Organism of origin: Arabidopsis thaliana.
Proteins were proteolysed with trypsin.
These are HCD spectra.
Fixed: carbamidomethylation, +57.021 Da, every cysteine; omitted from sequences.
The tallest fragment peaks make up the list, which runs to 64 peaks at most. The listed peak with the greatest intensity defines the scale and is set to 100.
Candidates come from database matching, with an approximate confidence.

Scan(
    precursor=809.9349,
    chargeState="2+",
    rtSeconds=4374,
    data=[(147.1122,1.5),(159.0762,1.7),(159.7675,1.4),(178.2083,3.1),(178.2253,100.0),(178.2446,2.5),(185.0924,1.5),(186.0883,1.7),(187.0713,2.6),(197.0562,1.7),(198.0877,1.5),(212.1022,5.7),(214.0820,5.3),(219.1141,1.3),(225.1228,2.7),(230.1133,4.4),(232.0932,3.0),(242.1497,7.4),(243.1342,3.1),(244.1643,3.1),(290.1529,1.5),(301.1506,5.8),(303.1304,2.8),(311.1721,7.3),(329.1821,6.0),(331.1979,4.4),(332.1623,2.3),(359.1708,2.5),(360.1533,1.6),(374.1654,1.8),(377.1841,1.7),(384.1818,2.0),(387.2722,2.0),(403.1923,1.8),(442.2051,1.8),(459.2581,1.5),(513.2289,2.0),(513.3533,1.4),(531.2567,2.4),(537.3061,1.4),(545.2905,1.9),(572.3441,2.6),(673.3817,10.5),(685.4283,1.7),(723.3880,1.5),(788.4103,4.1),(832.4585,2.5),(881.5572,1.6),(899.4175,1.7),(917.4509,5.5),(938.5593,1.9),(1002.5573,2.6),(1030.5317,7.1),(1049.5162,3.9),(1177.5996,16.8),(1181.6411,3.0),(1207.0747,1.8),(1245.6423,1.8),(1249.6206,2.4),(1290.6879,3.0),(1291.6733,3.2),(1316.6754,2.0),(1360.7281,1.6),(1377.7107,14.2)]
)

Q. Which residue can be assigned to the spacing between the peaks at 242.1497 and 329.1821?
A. The step is 87.0324; serine (S) has residue mass 87.0320 and matches it.

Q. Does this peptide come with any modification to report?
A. No, there is none to report.

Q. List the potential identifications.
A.
1. IQSIFLEDCPIRK, probability 0.99

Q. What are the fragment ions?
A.
- 147.11: y1
- 225.12: b2-NH3
- 242.15: b2
- 311.17: b3-H2O
- 329.18: b3
- 513.35: y4
- 673.38: y5
- 788.41: y6
- 917.45: y7
- 1030.53: y8
- 1177.60: y9
- 1290.69: y10
- 1316.68: b11
- 1377.71: y11

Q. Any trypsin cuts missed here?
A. Number missed: 1, directly after R12.

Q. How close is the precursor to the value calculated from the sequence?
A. m/z calculated: 809.9347. Resulting error: +0.2 ppm.

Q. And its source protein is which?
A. U3 small nucleolar RNA-associated protein 18 homolog (At5g14050, Q9FMU5), residues 281 to 293; it is shared, with other genes numbering 2.

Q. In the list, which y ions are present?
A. y1, y4, y5, y6, y7, y8, y9, y10 and y11.